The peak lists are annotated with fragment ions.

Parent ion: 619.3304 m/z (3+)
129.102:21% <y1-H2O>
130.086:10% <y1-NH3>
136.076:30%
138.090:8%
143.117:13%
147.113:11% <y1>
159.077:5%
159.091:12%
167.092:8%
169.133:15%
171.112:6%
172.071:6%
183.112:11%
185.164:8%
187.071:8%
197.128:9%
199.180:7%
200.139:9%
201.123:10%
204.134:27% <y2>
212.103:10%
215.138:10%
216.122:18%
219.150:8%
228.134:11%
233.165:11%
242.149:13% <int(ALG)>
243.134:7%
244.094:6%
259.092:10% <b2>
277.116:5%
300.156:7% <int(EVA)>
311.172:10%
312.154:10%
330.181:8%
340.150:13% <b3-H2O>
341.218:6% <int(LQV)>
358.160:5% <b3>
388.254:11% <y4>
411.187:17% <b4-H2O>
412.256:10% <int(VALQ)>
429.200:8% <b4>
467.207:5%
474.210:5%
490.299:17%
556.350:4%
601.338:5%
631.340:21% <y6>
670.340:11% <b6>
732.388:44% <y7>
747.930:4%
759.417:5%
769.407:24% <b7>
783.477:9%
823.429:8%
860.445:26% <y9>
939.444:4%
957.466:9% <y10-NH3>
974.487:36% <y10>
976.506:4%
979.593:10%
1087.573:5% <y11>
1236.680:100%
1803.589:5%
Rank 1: EEVALQVINGATGE[+57.0215]ALGK
How sure: fair, 75%

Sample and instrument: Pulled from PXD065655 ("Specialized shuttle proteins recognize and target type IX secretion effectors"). Sample origin: Flavobacterium johnsoniae. The sample: strain: CJ1827 (streptomycin-resistant derivative of ATCC 17061); material: cell lysate; medium: Casitone Yeast Extract (CYE); extract: anti-GFP co-immunoprecipitation after DSSO cross-linking. The sample was digested using trypsin. MS/MS acquired on Q Exactive Plus. Fragment m/z values are singly charged equivalents where a charge could be assigned, and as recorded otherwise.